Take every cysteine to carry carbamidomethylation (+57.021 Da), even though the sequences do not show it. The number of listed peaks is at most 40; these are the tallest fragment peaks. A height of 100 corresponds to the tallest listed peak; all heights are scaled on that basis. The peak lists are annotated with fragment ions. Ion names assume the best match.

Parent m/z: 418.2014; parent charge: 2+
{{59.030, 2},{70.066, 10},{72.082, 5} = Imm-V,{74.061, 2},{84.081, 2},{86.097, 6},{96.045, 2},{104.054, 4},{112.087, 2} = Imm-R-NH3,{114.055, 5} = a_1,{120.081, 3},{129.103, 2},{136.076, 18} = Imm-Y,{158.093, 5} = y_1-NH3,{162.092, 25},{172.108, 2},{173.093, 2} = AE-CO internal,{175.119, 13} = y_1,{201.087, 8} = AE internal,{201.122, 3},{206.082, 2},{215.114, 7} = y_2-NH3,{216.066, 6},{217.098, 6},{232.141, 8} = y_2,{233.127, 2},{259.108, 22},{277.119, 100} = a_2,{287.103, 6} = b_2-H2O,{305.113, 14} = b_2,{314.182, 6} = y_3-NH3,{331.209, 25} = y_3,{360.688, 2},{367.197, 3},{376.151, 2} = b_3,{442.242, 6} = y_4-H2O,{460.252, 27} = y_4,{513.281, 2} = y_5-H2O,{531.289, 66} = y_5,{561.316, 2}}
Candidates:
* (+26)-DYAEVGR (75%)

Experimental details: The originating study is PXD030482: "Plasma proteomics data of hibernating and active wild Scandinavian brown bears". Species of origin: Ursus arctos arctos. Experimental condition: material: blood plasma (EDTA); extract: 50K MWCO filter permeate. Peptides were produced with trypsin as the protease. The peptide ions were fragmented by HCD; the mass spectrometer was Q Exactive HF.